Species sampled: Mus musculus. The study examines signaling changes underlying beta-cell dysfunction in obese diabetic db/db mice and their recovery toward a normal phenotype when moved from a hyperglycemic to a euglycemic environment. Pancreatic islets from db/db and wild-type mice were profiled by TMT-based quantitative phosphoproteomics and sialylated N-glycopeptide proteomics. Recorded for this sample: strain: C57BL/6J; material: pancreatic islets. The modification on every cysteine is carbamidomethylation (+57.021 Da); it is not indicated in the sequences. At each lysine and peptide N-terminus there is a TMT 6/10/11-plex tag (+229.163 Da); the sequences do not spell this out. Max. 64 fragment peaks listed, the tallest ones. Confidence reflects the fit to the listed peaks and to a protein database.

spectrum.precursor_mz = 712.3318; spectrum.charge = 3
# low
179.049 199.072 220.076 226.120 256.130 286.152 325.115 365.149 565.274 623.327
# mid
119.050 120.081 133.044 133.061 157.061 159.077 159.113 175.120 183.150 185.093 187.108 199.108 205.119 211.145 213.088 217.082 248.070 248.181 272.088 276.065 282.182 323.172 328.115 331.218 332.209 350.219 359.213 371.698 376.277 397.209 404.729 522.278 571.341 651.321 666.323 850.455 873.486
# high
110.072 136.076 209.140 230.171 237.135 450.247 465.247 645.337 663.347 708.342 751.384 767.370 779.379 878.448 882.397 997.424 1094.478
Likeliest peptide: EYEGAVYPDN(+0.98)TTDFQR
Certainty: secure
Other contenders: none found
Modified residues: deamidation on N10
Elemental formula: C91[13C]4H136N21[15N]O34
Precursor error: +2.0 ppm
Cleavages seen: 14 of 15
From protein: Ceruloplasmin (Cp, Q61147)
Taxon: Mus musculus
Neutral mass: 2133.974 Da
Stretches of unproven order: F14-Q15
Assigned peaks:
Imm-F 120.081
Imm-Y 136.076
y1 175.120
PD-CO internal 185.093
N(+0.98)T-H2O internal 199.072
PD internal 213.088
N(+0.98)T internal 217.082
cleaved tag 230.171
y2-NH3 286.152
PDN(+0.98) internal 328.115
a1 331.218
b1 359.213
y3 450.247
b2 522.278
y4 565.274
a3 623.327
b3 651.321
y5 666.323
b4 708.342
a5 751.384
y6 767.370
b5 779.379
a6 850.455
b6 878.448
y7 882.397
y8 997.424
y9 1094.478